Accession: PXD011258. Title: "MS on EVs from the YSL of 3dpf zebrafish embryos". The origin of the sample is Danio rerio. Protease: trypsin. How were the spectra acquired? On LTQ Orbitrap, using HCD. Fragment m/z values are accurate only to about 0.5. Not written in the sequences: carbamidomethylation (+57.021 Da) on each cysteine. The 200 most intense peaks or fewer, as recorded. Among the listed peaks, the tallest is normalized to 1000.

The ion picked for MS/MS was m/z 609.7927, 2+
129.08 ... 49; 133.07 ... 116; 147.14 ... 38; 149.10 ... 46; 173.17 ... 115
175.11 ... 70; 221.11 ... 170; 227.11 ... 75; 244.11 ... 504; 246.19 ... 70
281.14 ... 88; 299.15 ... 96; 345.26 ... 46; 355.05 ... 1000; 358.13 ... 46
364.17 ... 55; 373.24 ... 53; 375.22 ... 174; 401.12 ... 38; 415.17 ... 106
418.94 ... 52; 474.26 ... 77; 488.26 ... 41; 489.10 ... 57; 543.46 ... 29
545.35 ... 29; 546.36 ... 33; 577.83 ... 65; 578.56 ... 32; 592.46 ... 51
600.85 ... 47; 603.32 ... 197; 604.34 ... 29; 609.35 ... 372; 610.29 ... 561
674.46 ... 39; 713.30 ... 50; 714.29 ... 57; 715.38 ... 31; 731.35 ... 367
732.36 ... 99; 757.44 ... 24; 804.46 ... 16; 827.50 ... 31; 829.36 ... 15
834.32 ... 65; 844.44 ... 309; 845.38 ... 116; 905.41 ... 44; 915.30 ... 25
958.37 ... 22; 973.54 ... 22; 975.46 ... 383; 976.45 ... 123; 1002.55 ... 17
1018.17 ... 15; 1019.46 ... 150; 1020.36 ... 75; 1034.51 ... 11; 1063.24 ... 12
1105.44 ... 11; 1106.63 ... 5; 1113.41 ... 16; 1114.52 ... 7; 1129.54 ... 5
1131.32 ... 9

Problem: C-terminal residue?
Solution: Residue: arginine (R).

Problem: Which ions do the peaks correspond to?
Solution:
- 175.11: y1+
- 246.19: y2+
- 345.26: y3+
- 474.26: y4+
- 603.32: y5+
- 731.35: y6+
- 844.44: y7+
- 975.46: y8+
- 244.11: b2+
- 375.22: b3+
- 488.26: b4+
- 973.54: b8+
- 713.30: y6-H2O+
- 714.29: y6-NH3+
- 827.50: y7-NH3+
- 958.37: y8-NH3+
- 227.11: b2-NH3+
- 358.13: b3-NH3+
- 600.85: prec-H2O++
- 604.34: y5+ M+1
- 715.38: y6-NH3+ M+1
- 732.36: y6+ M+1
- 845.38: y7+ M+1
- 976.45: y8+ M+1

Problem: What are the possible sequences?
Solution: DQMLQEEVAR
Confidence in the match: near certain, 99%

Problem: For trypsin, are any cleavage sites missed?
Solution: No missed cleavages.

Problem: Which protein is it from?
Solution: Actinin alpha 3b (actn3b, Q8AX99), residues 626 to 635; number of other genes with the same peptide: 1.